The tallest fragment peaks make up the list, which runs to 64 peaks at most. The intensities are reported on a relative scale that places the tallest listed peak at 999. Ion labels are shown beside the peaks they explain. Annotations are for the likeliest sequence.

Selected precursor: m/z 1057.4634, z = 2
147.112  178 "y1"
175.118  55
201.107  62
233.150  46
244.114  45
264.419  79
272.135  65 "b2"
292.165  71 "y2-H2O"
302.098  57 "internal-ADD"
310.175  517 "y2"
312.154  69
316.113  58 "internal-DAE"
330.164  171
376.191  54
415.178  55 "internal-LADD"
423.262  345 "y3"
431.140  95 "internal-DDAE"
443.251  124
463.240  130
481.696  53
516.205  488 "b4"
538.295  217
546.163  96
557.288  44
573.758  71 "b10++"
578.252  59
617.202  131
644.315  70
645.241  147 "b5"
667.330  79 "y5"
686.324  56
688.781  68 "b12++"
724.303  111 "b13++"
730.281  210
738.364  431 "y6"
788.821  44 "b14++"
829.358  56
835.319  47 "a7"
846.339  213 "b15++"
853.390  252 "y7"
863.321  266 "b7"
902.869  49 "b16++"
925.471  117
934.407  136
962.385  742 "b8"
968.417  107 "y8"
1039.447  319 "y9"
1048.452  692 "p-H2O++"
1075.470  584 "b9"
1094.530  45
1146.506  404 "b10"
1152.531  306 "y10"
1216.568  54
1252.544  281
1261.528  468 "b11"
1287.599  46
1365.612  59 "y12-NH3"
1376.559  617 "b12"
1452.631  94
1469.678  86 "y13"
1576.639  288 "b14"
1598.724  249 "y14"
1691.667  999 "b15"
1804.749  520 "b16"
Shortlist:
1) RDEDESMVLADDAEDLYK | 0.99
PTMs: none
Precursor error: -1.7 ppm
Cleavages seen: 14 of 17
Stretches of unproven order: R1-D2, E3-D4, S6-M7

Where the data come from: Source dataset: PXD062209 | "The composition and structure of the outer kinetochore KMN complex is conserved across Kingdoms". The sample was obtained from Arabidopsis thaliana. Proteins were cut into peptides with trypsin. Mass spectrometer used: Q Exactive.